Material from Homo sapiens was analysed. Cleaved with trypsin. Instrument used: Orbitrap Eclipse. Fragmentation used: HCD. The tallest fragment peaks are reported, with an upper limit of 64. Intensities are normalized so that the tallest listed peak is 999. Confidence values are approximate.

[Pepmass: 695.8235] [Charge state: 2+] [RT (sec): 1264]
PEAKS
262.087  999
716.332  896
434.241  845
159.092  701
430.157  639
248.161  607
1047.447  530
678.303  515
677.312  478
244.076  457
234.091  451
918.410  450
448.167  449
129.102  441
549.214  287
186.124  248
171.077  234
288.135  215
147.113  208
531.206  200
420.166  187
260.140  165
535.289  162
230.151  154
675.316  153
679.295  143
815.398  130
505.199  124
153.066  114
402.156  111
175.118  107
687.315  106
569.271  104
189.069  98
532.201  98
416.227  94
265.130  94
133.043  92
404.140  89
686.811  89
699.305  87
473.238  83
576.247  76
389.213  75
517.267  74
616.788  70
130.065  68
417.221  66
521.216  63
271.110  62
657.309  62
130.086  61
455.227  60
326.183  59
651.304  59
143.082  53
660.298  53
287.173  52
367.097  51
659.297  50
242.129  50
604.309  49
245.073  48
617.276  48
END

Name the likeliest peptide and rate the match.
GTGKECVPNSNER, 99%

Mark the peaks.
* 716.332 = y6+
* 1047.447 = y9+
* 918.410 = y8+
* 675.316 = b7+
* 815.398 = y7+
* 175.118 = y1+
* 687.315 = parent-NH3++
* 686.811 = parent-H2O++
* 699.305 = y6-NH3+
* 473.238 = b5+
* 576.247 = b6+
* 616.788 = y11++
* 657.309 = b7-H2O+
* 455.227 = b5-H2O+
* 326.183 = b4-H2O+
* 287.173 = internal TGK